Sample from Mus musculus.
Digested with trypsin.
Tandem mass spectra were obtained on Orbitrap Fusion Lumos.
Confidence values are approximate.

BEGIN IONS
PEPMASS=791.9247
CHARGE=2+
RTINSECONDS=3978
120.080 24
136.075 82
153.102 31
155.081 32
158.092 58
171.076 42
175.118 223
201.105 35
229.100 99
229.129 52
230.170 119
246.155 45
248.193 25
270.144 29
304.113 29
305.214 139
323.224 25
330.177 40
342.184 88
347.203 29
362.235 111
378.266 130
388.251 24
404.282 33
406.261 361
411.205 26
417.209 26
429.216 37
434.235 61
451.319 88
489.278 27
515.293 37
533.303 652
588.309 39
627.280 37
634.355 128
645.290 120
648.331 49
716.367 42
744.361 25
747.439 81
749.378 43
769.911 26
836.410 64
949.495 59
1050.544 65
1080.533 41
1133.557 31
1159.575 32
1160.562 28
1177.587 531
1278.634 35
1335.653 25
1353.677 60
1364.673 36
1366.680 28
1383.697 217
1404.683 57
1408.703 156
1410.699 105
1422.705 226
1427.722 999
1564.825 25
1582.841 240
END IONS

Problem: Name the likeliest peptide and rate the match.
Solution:
* (+304.21)-TPMLSTDVSTAR [almost certain]

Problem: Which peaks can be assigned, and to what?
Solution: 158.092 = y(1)-NH3; 175.118 = y(1); 201.105 = int(PM-CO); 229.100 = int(PM); 229.129 = y(2)-NH3; 246.155 = y(2); 304.113 = int(STD); 305.214 = tag ion; 330.177 = y(3)-NH3; 342.184 = int(PML); 347.203 = y(3); 378.266 = a(1); 406.261 = b(1); 417.209 = y(4)-NH3; 429.216 = int(PMLS); 434.235 = y(4); 515.293 = y(5)-H2O; 533.303 = y(5); 634.355 = b(3); 645.290 = int(PMLSTD); 648.331 = y(6); 747.439 = b(4); 749.378 = y(7); 836.410 = y(8); 949.495 = y(9); 1050.544 = b(7); 1080.533 = y(10); 1159.575 = y(11)-H2O; 1160.562 = y(11)-NH3; 1177.587 = y(11); 1582.841 = precursor

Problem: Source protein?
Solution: Tenascin (Tnc, Q80YX1), residues 1335 to 1346.